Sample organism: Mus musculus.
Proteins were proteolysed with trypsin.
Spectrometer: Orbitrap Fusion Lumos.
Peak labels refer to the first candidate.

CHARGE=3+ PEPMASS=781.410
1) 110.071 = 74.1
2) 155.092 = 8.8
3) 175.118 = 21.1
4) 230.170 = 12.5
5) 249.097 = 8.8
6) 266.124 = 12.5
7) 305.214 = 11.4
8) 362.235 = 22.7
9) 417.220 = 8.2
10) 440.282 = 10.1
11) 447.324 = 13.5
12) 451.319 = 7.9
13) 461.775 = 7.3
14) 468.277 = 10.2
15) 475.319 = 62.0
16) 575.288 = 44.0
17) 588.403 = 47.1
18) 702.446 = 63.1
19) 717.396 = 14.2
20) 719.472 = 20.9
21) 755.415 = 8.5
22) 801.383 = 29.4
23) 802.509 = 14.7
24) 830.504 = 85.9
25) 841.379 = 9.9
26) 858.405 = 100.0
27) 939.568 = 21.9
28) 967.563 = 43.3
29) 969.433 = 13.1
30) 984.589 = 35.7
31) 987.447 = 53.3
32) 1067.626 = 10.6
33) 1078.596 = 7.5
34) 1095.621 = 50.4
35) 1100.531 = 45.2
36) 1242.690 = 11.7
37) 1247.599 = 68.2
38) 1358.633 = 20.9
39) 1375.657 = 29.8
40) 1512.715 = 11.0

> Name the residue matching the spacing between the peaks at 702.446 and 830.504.
The residue matching the gap of 128.058 is glutamine (Q), residue mass 128.059.

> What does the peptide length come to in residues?
Residues: 19.

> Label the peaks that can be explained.
175.12 y1 +R, 417.22 y4 +GNA, 575.29 y6 +GT, 801.38 y8 +PE, 858.41 y9 +G, 987.45 y10 +E, 1100.53 y11 +L, 1247.60 y12 +F, 1375.66 y13 +Q, 1512.72 y14 +H, 362.24 b1 +[TMTpro]-G, 475.32 b2 +I, 588.40 b3 +L, 702.45 b4 +N, 830.50 b5 +Q, 967.56 b6 +H, 1095.62 b7 +Q, 1242.69 b8 +F, 841.38 y9-NH3, 969.43 y10-H2O, 1358.63 y13-NH3, 1078.60 b7-NH3, 447.32 a2, 802.51 a5, 939.57 a6, 1067.63 a7, 266.12 int QH, 110.07 Imm-H, 305.21 intact tag

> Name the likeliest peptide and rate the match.
[TMTpro]-GILNQHQFLEGPEGTGNAR, 0.99